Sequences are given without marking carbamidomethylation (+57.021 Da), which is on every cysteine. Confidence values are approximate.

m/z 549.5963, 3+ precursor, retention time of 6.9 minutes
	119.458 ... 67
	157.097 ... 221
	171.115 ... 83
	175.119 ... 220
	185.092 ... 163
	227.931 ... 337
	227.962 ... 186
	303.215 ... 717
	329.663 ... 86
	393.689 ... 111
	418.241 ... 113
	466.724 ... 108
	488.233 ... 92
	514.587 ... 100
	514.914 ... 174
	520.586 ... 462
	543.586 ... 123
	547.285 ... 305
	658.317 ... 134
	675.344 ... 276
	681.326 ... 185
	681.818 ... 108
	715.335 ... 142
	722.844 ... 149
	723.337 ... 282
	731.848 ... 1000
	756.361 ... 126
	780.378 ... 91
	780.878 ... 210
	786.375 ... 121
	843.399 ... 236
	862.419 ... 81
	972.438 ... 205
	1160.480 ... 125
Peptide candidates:
  SPTTRGDAGEQEDKR (confidence 0.99)
Modifications: none | Formula: C64H107N23O28 | Bond coverage: 11 of 14 | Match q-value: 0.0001 | Source protein: Uncharacterized protein KIAA0513 homolog isoform X2 (Kiaa0513, G5BJF5) | Position in protein: 319-333 | Organism: Heterocephalus glaber | Stretches of unproven order: T4-D7
Ion assignments:
* 175.119 = y1
* 303.215 = y2
* 418.241 = y3
* 547.285 = y4
* 675.344 = y5
* 466.724 = y8++
* 681.326 = y12++
* 731.848 = y13++
* 488.233 = y13+++
* 780.378 = y14++
* 520.586 = y14+++
* 185.092 = b2
* 715.335 = b7
* 786.375 = b8
* 393.689 = b8++
* 843.399 = b9
* 972.438 = b10
* 658.317 = y5-NH3
* 329.663 = y5-NH3++
* 722.844 = y13-H2O++
* 723.337 = y13-NH3++
* 157.097 = a2

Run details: Species listed for the study: Mus musculus and Heterocephalus glaber. Sample conditions: extract: in-gel tryptic digest. The proteins were cleaved with trypsin. Instrument and fragmentation method: Orbitrap Exploris 480, HCD.